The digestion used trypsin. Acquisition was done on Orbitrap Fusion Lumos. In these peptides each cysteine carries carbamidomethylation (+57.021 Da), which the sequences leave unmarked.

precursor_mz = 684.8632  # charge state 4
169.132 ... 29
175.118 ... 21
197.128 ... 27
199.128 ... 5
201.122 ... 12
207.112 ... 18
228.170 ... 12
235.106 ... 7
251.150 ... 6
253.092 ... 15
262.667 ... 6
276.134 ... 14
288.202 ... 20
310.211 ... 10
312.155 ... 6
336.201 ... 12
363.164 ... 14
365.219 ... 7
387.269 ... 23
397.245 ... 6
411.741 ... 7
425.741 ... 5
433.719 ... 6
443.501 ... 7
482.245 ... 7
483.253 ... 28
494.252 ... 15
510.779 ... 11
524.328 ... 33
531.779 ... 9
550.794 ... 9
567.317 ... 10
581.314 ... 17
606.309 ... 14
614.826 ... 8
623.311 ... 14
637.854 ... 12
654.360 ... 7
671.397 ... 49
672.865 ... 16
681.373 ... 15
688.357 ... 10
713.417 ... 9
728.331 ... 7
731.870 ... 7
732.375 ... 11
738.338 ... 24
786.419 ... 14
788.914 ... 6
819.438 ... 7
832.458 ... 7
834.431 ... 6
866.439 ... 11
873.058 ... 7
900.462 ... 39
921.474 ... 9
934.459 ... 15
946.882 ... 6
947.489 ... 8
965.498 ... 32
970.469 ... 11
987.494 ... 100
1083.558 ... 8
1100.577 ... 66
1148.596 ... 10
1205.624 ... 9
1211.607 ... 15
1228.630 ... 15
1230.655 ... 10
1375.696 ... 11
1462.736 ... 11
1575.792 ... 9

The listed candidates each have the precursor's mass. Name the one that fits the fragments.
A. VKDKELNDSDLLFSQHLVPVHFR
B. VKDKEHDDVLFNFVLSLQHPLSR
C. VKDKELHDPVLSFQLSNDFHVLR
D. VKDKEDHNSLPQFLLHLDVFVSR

C

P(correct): 99%
What each peak is: 175.118 [y_1], 288.202 [y_2], 387.269 [y_3], 524.328 [y_4], 262.667 [y_4²⁺], 671.397 [y_5], 336.201 [y_5²⁺], 786.419 [y_6], 900.462 [y_7], 987.494 [y_8], 494.252 [y_8²⁺], 1100.577 [y_9], 550.794 [y_9²⁺], 1228.630 [y_10], 614.826 [y_10²⁺], 1375.696 [y_11], 688.357 [y_11²⁺], 1462.736 [y_12], 731.870 [y_12²⁺], 228.170 [b_2], 713.417 [b_6], 425.741 [b_7²⁺], 965.498 [b_8], 483.253 [b_8²⁺], 531.779 [b_9²⁺], 581.314 [b_10²⁺], 637.854 [b_11²⁺], 681.373 [b_12²⁺], 970.469 [y_8-NH3], 1083.558 [y_9-NH3], 1211.607 [y_10-NH3], 606.309 [y_10-NH3²⁺], 832.458 [b_7-H2O], 947.489 [b_8-H2O], 169.132 [internal PV-CO], 197.128 [internal PV], 201.122 [internal LS], 207.112 [internal SF-CO], 235.106 [internal SF], 251.150 [internal LH], 253.092 [internal HD], 276.134 [internal FQ], 310.211 [internal PVL], 312.155 [internal DPV], 363.164 [internal SFQ], 397.245 [internal PVLS], 732.375 [y_12²⁺ M+1]